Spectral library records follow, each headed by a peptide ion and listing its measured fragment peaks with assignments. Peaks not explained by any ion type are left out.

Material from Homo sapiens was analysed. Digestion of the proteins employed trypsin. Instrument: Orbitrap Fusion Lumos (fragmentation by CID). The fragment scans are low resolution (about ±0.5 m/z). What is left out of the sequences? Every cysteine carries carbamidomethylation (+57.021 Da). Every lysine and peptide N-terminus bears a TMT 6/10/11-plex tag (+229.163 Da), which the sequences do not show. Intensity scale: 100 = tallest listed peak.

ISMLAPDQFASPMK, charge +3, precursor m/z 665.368
616.77 100 (b9^2+)
604.40 92 (y3)
745.42 81 (b5)
625.66 76 (y9^2+)
696.00 62 (b11^2+)
652.45 61 (b10^2+)
691.39 48 (y4)
744.38 46 (b12^2+)
302.74 24 (y3^2+)
762.45 22 (y5)
809.99 20 (b13^2+)
543.33 17 (b8^2+ or b3-18)
656.39 17 (b4-18)
376.25 16 (y1)
1085.55 16 (b8)
892.53 14 (y6-17)
605.40 12 (y3 M+1)
507.33 10 (y2)
1390.74 10 (b11)
746.42 9 (b5 M+1)
674.45 9 (b4)
643.61 9 (b10-18^2+)
346.21 8 (y4^2+)
Conf.: 0.98

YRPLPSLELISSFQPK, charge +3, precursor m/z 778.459
473.34 100 (y2)
706.79 93 (b10^2+)
650.17 71 (b9^2+)
858.41 57 (b13-18^2+ or b13-17^2+)
922.48 36 (y6)
593.56 29 (b8^2+)
930.90 28 (b14^2+)
474.29 26 (y2 M+1)
749.69 26 (b11^2+)
923.46 20 (y6 M+1)
584.40 18 (b8-18^2+ or y3-17)
835.45 18 (y5)
601.39 17 (y3)
748.42 17 (y4)
376.25 17 (y1)
793.64 14 (b12^2+)
836.50 10 (y5 M+1)
583.45 8 (y3-18)
1035.58 7 (y7)
602.33 6 (y3 M+1)
844.49 5 (y13^2+)
866.88 5 (b13^2+)
1298.71 5 (b9)
1185.55 4 (b8)
905.47 4 (y6-17)
Conf.: 0.99

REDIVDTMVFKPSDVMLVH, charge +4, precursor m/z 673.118
812.87 100 (b17^3+)
775.15 82 (b16^3+)
845.87 55 (b18^3+)
598.62 44 (b11^3+ or y5)
731.46 39 (b15^3+)
479.42 39 (b6^2+)
897.25 27 (b11^2+ or y8)
698.39 27 (b14^3+)
315.80 18 (b3^2+)
1218.65 17 (b17^2+)
867.32 15 (y13^2+)
1030.81 10 (y16^2+)
644.63 10 (b9^2+)
595.43 8 (b8^2+)
701.60 5 (y10^2+)
751.18 4 (y11^2+)
255.11 4 (y2)
630.53 3 (b3)
Conf.: 0.99